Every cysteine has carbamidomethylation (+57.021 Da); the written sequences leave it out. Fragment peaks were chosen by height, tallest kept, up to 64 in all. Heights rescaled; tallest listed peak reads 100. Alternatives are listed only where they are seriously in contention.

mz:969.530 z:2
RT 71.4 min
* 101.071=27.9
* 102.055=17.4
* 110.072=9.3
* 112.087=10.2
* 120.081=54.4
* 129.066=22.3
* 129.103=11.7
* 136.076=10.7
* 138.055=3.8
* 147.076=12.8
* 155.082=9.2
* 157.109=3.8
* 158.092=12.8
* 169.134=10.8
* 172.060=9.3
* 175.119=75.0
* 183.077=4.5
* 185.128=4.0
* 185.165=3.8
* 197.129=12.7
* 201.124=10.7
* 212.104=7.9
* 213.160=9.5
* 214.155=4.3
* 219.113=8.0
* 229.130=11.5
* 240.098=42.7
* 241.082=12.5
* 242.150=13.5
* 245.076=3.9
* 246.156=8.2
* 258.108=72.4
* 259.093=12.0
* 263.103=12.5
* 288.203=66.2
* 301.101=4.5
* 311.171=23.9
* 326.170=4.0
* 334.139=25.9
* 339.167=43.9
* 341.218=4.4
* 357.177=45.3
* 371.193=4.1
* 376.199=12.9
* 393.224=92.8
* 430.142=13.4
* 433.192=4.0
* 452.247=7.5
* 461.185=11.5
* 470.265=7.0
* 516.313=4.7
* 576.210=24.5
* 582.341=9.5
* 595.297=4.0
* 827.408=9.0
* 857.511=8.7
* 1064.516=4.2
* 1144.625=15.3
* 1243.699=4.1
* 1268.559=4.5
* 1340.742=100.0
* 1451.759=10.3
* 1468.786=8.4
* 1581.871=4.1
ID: EQVLQPVSAEVLELDIR (0.99)
Elemental formula: C85H144N22O29
Monoisotopic mass: 1937.0470 Da
Share of listed intensity explained: 58%
Bond coverage: 10 of 16
Protein match: Guanine nucleotide-binding protein-like 1 (Gnl1, P36916)
Observed mass: 1937.045 Da
Matched peaks:
- 101.071: Q immonium
- 102.055: a_1
- 112.087: R-NH3 immonium
- 157.109: y_1-H2O
- 158.092: y_1-NH3
- 169.134: internal PV-CO
- 175.119: y_1
- 185.165: internal VL-CO
- 197.129: internal PV
- 213.160: internal VL
- 214.155: internal LQ-CO
- 240.098: b_2-H2O
- 241.082: b_2-NH3
- 242.150: internal LQ
- 258.108: b_2
- 288.203: y_2
- 339.167: b_3-H2O
- 341.218: internal QVL
- 357.177: b_3
- 452.247: b_4-H2O
- 470.265: b_4
- 516.313: y_4
- 857.511: y_7
- 1064.516: b_10-NH3
- 1144.625: y_10
- 1243.699: y_11
- 1340.742: y_12
- 1451.759: y_13-NH3
- 1468.786: y_13
- 1581.871: y_14

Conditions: The specimen is from Mus musculus. The study asks which hippocampal proteins change during kainate-induced epileptogenesis in mice, and how two putative antiepileptogenic drugs (PSD95BP and the iNOS inhibitor 1400W) modify these changes. Mice received kainic acid or water (control), then PSD95BP, 1400W or vehicle, with n=4 per group. Hippocampi were collected 7 days after status epilepticus for label-free proteomics. Conditions of this sample: strain: C57BL/6J; material: hippocampus; time: 7 days after status epilepticus induction. Digested with trypsin. The mass spectrometer was Q Exactive.